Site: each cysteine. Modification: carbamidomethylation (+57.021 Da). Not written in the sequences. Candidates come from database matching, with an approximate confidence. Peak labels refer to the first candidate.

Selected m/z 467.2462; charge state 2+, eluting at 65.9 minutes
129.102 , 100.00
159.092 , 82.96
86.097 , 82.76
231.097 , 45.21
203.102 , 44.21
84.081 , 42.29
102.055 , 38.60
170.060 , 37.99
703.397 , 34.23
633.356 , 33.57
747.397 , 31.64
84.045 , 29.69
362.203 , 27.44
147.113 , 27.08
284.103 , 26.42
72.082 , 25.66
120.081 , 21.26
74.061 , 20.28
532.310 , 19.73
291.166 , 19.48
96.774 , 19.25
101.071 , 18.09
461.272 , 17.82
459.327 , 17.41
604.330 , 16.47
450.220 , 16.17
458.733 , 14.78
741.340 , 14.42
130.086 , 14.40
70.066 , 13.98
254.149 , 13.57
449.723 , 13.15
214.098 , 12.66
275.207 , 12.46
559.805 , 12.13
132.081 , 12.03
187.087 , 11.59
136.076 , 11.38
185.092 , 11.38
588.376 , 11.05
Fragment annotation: y1+ at 147.113; y3+ at 291.166; y4+ at 362.203; y5+ at 461.272; y6+ at 532.310; y7+ at 633.356; y8+ at 747.397; y1-H2O+ at 129.102; y1-NH3+ at 130.086; b2-NH3+ at 284.103; precursor-NH3++ at 458.733; Imm-V at 72.082; Imm-T at 74.061; Imm-K-NH3 at 84.081; Imm-W at 159.092
Match: WNTAVAGSK (90%)
Mods: none | Molecular formula: C41H64N12O13 | Calculated monoisotopic mass: 932.4716 Da | Precursor mass error: +6.7 ppm | Intensity explained: 47% | Bond coverage: 7 of 8 | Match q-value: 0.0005 | Precursor neutral mass: 932.478 Da

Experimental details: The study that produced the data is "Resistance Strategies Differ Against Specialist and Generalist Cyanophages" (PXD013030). The sample: organism: Synechococcus; treatment: cyanophage infection. Protein digestion was performed with trypsin. Acquisition details: instrument Q Exactive, fragmentation HCD.